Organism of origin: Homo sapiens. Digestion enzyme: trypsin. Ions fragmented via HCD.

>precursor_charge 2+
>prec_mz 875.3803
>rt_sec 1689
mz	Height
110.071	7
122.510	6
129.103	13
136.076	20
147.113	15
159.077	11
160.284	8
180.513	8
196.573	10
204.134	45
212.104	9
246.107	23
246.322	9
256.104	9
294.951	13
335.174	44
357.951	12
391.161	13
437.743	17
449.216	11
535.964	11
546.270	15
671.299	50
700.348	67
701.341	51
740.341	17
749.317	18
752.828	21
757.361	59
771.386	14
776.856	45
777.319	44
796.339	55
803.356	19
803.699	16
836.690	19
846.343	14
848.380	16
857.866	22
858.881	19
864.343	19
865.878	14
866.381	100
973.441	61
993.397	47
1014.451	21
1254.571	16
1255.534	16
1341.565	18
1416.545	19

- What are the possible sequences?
  1. SASYSSGHSQ(deam)GPGPNMGK 99%

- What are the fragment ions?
  H immonium 110.07, y1-18 129.10, Y immonium 136.08, y1 147.11, b2 159.08, y2 204.13, int(PN) 212.10, b3 246.11, y3 335.17, b4-18 391.16, y4 449.22, y5 546.27, y14^2 671.30, y7 700.35, y8-17 740.34, a8 749.32, y15^2 752.83, y8 757.36, b8 777.32, y16^2 796.34, b9-18 846.34, b9 864.34, parent-18^2 866.38, y10 973.44, b10 993.40, y13 1254.57, y14 1341.57

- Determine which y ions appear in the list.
  y1, y2, y3, y4, y5, y7, y8, y10, y13, y14, y15 and y16.

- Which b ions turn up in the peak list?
  b2, b3, b8, b9 and b10.

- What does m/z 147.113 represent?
  What appears at m/z 147.113 is y1, namely the last residue (K), charge 1+.